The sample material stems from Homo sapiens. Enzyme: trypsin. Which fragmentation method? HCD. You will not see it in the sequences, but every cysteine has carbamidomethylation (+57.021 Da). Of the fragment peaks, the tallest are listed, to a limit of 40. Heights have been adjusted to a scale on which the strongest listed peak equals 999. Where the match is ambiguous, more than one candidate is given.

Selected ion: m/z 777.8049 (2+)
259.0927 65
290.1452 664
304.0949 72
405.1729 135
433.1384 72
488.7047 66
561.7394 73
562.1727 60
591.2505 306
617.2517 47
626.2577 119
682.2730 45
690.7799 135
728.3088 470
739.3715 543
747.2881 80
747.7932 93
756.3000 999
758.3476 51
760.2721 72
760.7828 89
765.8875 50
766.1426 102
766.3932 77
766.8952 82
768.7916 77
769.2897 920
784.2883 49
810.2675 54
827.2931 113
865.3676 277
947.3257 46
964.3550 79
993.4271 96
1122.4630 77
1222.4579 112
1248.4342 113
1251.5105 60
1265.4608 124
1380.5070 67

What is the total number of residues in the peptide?
A total of 11 residues.

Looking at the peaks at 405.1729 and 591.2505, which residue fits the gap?
It works out to 186.0776, which fits tryptophan (W) (residue mass 186.0793).

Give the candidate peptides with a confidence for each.
[+43.0058]-MEEEQHHWDDR, high, 99%

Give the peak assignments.
ion	m/z
internal EE	259.0927
y2	290.1452
b2	304.0949
y3	405.1729
b3	433.1384
y7-17^2	488.7047
y8^2	561.7394
y4	591.2505
y9-18^2	617.2517
y9^2	626.2577
y10-17^2	682.2730
y10^2	690.7799
y5	728.3088
parent-18^2	768.7916
parent-17^2	769.2897
b6-17	810.2675
b6	827.2931
y6	865.3676
b7-17	947.3257
b7	964.3550
y7	993.4271
y8	1122.4630
b9-17	1248.4342
y9	1251.5105
b9	1265.4608

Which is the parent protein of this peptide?
Zinc finger RNA-binding protein (ZFR, Q96KR1), residues 671 to 681.